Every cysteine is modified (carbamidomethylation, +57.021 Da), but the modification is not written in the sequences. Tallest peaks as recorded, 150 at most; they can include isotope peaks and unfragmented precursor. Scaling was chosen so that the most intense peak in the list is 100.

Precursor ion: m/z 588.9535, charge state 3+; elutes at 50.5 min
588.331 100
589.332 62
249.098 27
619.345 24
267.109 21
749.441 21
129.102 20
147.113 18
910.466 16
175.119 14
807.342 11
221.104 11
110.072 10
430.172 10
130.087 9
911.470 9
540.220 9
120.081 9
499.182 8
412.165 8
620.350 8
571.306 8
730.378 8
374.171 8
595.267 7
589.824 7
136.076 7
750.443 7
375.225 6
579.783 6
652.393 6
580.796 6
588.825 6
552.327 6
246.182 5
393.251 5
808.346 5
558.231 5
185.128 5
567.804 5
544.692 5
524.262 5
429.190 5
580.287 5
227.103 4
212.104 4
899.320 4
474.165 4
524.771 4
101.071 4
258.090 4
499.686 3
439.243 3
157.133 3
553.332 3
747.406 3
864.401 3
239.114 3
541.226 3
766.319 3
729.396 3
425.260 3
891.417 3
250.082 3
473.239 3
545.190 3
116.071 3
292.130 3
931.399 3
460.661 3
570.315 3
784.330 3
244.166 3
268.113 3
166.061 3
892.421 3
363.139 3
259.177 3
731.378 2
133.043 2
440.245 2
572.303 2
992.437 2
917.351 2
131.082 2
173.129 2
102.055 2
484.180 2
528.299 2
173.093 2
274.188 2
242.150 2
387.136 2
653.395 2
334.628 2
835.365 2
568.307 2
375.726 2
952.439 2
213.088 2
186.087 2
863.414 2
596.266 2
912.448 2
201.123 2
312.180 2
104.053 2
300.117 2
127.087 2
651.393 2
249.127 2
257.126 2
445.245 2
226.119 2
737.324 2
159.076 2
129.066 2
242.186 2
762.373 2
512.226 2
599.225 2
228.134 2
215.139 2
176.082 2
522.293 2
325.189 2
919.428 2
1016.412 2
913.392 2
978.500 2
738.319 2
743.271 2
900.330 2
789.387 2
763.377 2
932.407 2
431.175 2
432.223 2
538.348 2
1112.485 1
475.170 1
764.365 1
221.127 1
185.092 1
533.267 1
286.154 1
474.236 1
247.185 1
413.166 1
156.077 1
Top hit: HGQEM[+15.9949]SGSSVPNILHR
Certainty: 0.90
Competing matches: none
Mods: oxidation on M5
Monoisotopic mass: 1763.8373 Da
Intensity explained: 13%
Bond coverage: 10 of 15
Residues whose order the peaks leave open: H1-G2, Q3-M5, S6-G7
Peak assignments: 175.119: y1, 312.180: y2, 425.260: y3, 538.348: y4, 652.393: y5, 749.441: y6, 375.225: y6++, 524.262: y14+++, 599.225: b5, 300.117: b5++, 743.271: b7, 917.351: b9, 1016.412: b10, 334.628: b6-H2O++, 363.139: b7-H2O++, 899.320: b9-H2O, 101.071: Imm-Q, 102.055: Imm-E, 104.053: Imm-M, 110.072: Imm-H, 375.726: y6++ 13C, 653.395: y5 13C, 750.443: y6 13C, 900.330: b9-H2O 13C
Likely interfering peptide: EHYQPEFVK (2+, m/z 588.79): 147.113: y1, 246.182: y2, 267.109: b2, 393.251: y3, 430.172: b3, 522.293: y4, 558.231: b4, 619.345: y5, 747.406: y6, 784.330: b6, 910.466: y7, 931.399: b7

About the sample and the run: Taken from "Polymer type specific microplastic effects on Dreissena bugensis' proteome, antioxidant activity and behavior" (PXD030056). Sample from Dreissena rostriformis bugensis. Proteins were cut into peptides with trypsin. Run on Q Exactive HF-X.